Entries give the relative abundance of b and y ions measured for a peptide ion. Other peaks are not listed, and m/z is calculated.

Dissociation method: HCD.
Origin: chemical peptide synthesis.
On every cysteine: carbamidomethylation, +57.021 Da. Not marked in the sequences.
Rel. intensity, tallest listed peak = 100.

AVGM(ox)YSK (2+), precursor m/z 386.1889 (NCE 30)
mz 147.113 abund 22 (y1)
mz 171.113 abund 23 (b2)
mz 228.134 abund 6 (b3)
mz 234.145 abund 23 (y2)
mz 350.670 abund 5 (y6^2)
mz 397.208 abund 32 (y3)
mz 544.244 abund 4 (y4)
mz 601.265 abund 100 (y5)
mz 700.333 abund 10 (y6)

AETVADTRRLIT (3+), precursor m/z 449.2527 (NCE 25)
mz 120.066 abund 1 (y1)
mz 201.087 abund 11 (b2)
mz 302.135 abund 1 (b3)
mz 329.722 abund 1 (y5^2)
mz 380.245 abund 18 (y6^2)
mz 401.203 abund 1 (b4)
mz 437.759 abund 1 (y7^2)
mz 473.277 abund 10 (y8^2)
mz 502.335 abund 1 (y4)
mz 522.812 abund 13 (y9^2)
mz 573.336 abund 100 (y10^2)
mz 613.846 abund 1 (b11^2)
mz 637.857 abund 13 (y11^2)

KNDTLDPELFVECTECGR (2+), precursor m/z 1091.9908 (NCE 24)
mz 175.119 abund 1 (y1)
mz 232.140 abund 1 (y2)
mz 243.145 abund 2 (b2)
mz 358.172 abund 8 (b3)
mz 392.171 abund 4 (y3)
mz 459.220 abund 2 (b4)
mz 521.214 abund 1 (y4)
mz 572.304 abund 9 (b5)
mz 622.261 abund 1 (y5)
mz 687.331 abund 100 (b6)
mz 748.829 abund 1 (y12^2)
mz 782.292 abund 4 (y6)
mz 911.335 abund 7 (y7)
mz 913.408 abund 4 (y15^2)
mz 913.426 abund 4 (b8)
mz 1010.403 abund 5 (y8)
mz 1026.510 abund 7 (b9)
mz 1027.943 abund 3 (y17^2)
mz 1157.471 abund 7 (y9)
mz 1173.579 abund 4 (b10)
mz 1270.555 abund 2 (y10)
mz 1272.647 abund 2 (b11)
mz 1496.651 abund 19 (y12)

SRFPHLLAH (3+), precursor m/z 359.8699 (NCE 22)
mz 156.077 abund 66 (y1)
mz 196.108 abund 1 (b3^2)
mz 227.114 abund 27 (y2)
mz 227.145 abund 4 (y4^2)
mz 244.140 abund 6 (b2)
mz 295.674 abund 3 (y5^2)
mz 313.164 abund 100 (b5^2)
mz 340.198 abund 38 (y3)
mz 344.200 abund 4 (y6^2)
mz 369.706 abund 49 (b6^2)
mz 391.209 abund 28 (b3)
mz 417.735 abund 4 (y7^2)
mz 426.248 abund 36 (b7^2)
mz 453.282 abund 73 (y4)
mz 461.767 abund 39 (b8^2)
mz 488.262 abund 22 (b4)
mz 590.341 abund 8 (y5)
mz 625.320 abund 31 (b5)
mz 738.405 abund 2 (b6)

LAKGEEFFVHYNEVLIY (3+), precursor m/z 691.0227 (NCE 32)
mz 182.081 abund 72 (y1)
mz 185.128 abund 5 (b2)
mz 295.165 abund 26 (y2)
mz 313.223 abund 4 (b3)
mz 370.245 abund 3 (b4)
mz 388.203 abund 1 (b7^2)
mz 499.287 abund 6 (b5)
mz 579.801 abund 7 (b10^2)
mz 628.330 abund 6 (b6)
mz 661.332 abund 7 (b11^2)
mz 718.354 abund 20 (b12^2)
mz 775.398 abund 8 (b7)
mz 782.875 abund 100 (b13^2)
mz 832.409 abund 59 (b14^2)
mz 888.951 abund 19 (b15^2)
mz 922.467 abund 4 (b8)
mz 945.493 abund 1 (b16^2)
mz 1021.535 abund 7 (b9)
mz 1149.594 abund 1 (y9)
mz 1158.594 abund 5 (b10)
mz 1321.658 abund 3 (b11)
mz 1564.743 abund 1 (b13)
mz 1663.812 abund 1 (b14)

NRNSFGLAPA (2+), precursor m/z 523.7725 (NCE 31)
mz 187.108 abund 100 (y2)
mz 258.145 abund 8 (y3)
mz 271.151 abund 1 (b2)
mz 338.662 abund 1 (b6^2)
mz 385.194 abund 1 (b3)
mz 395.204 abund 1 (b7^2)
mz 430.722 abund 1 (b8^2)
mz 472.226 abund 1 (b4)
mz 479.249 abund 1 (b9^2)
mz 619.295 abund 1 (b5)
mz 676.316 abund 11 (b6)
mz 789.400 abund 23 (b7)
mz 860.437 abund 76 (b8)
mz 932.495 abund 1 (y9)

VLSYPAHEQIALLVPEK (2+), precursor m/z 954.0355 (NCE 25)
mz 213.160 abund 8 (b2)
mz 373.208 abund 100 (y3)
mz 472.277 abund 12 (y4)
mz 661.859 abund 17 (b12^2)
mz 718.401 abund 8 (b13^2)
mz 722.912 abund 61 (y13^2)
mz 768.404 abund 8 (b7)
mz 804.443 abund 12 (y14^2)
mz 847.959 abund 13 (y15^2)
mz 904.501 abund 15 (y16^2)
mz 1209.626 abund 7 (b11)
mz 1276.726 abund 11 (y11)
mz 1322.710 abund 12 (b12)
mz 1435.794 abund 19 (b13)
mz 1444.816 abund 30 (y13)
mz 1534.863 abund 77 (b14)

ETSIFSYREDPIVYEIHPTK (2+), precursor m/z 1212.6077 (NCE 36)
mz 147.113 abund 21 (y1)
mz 248.160 abund 26 (y2)
mz 345.213 abund 78 (y3)
mz 482.272 abund 14 (y4)
mz 663.304 abund 11 (b11^2)
mz 1228.548 abund 100 (b10)
mz 1438.685 abund 19 (b12)
mz 1537.753 abund 20 (b13)
mz 1829.859 abund 45 (b15)

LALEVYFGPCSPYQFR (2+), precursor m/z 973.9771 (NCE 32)
mz 175.119 abund 5 (y1)
mz 185.128 abund 19 (b2)
mz 298.213 abund 12 (b3)
mz 322.187 abund 6 (y2)
mz 427.255 abund 17 (b4)
mz 450.246 abund 2 (y3)
mz 526.324 abund 6 (b5)
mz 527.742 abund 5 (y8^2)
mz 556.253 abund 2 (y9^2)
mz 629.787 abund 1 (y10^2)
mz 689.387 abund 2 (b6)
mz 710.362 abund 15 (y5)
mz 797.394 abund 10 (y6)
mz 957.425 abund 2 (y7)
mz 1054.477 abund 47 (y8)
mz 1111.499 abund 100 (y9)
mz 1258.567 abund 70 (y10)
mz 1421.631 abund 62 (y11)
mz 1520.699 abund 21 (y12)
mz 1649.742 abund 6 (y13)

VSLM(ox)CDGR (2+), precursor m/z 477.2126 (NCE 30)
mz 175.119 abund 2 (y1)
mz 187.108 abund 31 (b2)
mz 232.140 abund 39 (y2)
mz 300.192 abund 5 (b3)
mz 327.620 abund 30 (y5^2)
mz 347.167 abund 16 (y3)
mz 384.162 abund 59 (y6^2)
mz 427.678 abund 29 (y7^2)
mz 447.227 abund 4 (b4)
mz 507.198 abund 75 (y4)
mz 654.233 abund 100 (y5)
mz 767.317 abund 56 (y6)
mz 854.349 abund 81 (y7)

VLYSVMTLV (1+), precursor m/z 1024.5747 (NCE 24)
mz 213.160 abund 5 (b2)
mz 231.170 abund 3 (y2)
mz 376.223 abund 8 (b3)
mz 463.255 abund 38 (b4)
mz 463.258 abund 38 (y4)
mz 562.324 abund 71 (b5)
mz 562.327 abund 71 (y5)
mz 649.359 abund 7 (y6)
mz 693.364 abund 61 (b6)
mz 794.412 abund 94 (b7)
mz 812.422 abund 11 (y7)
mz 907.496 abund 100 (b8)

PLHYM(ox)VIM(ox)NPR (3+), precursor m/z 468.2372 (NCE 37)
mz 175.119 abund 34 (y1)
mz 211.144 abund 3 (b2)
mz 256.137 abund 30 (b4^2)
mz 272.172 abund 59 (y2)
mz 329.655 abund 90 (b5^2)
mz 348.203 abund 86 (b3)
mz 379.189 abund 5 (b6^2)
mz 386.215 abund 50 (y3)
mz 511.266 abund 58 (b4)
mz 533.250 abund 98 (y4)
mz 646.334 abund 34 (y5)
mz 658.302 abund 100 (b5)
mz 745.403 abund 13 (y6)
mz 757.370 abund 38 (b6)

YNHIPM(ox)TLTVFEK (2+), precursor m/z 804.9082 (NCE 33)
mz 147.113 abund 14 (y1)
mz 276.155 abund 2 (y2)
mz 415.172 abund 100 (b3)
mz 423.224 abund 13 (y3)
mz 522.292 abund 6 (y4)
mz 528.257 abund 20 (b4)
mz 623.340 abund 8 (y5)
mz 666.355 abund 2 (y11^2)
mz 837.472 abund 4 (y7)
mz 1081.560 abund 39 (y9)
mz 1186.593 abund 2 (b10)
mz 1194.644 abund 3 (y10)